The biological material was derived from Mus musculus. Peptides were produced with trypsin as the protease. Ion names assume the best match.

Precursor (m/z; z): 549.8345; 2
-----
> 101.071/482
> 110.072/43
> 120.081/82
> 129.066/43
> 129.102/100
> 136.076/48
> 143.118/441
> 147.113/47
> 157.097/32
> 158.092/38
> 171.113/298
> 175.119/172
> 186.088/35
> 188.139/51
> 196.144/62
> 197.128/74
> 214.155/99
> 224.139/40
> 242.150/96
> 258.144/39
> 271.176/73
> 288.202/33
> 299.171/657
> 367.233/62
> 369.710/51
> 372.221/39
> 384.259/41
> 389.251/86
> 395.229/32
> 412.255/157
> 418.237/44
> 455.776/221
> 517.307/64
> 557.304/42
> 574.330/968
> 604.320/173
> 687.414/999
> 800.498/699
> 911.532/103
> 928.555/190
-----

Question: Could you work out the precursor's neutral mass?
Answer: With 1.00728 as the proton mass, (m/z − 1.00728) × 2 = 1097.654 Da.

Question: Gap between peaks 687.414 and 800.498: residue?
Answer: The gap amounts to 113.084; the matching residue is leucine or isoleucine (L/I) at residue mass 113.084.

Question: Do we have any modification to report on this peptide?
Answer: No modification to report.

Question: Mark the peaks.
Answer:
101.071 immonium Q
143.118 a2
158.092 y1-NH3
171.113 b2
175.119 y1
186.088 internal-GQ
214.155 internal-LQ-CO
242.150 internal-LQ
271.176 a3
288.202 y2
299.171 b3
372.221 y3-NH3
384.259 a4
389.251 y3
395.229 b4-NH3
412.255 b4
455.776 y8-H2O^2
517.307 y4
557.304 y5-NH3
574.330 y5
687.414 y6
800.498 y7
911.532 y8-NH3
928.555 y8

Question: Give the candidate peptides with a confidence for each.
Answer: {"GLQILGQTLR": "99%"}

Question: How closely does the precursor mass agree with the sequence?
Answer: -1.1 ppm, based on a calculated m/z of 549.8351.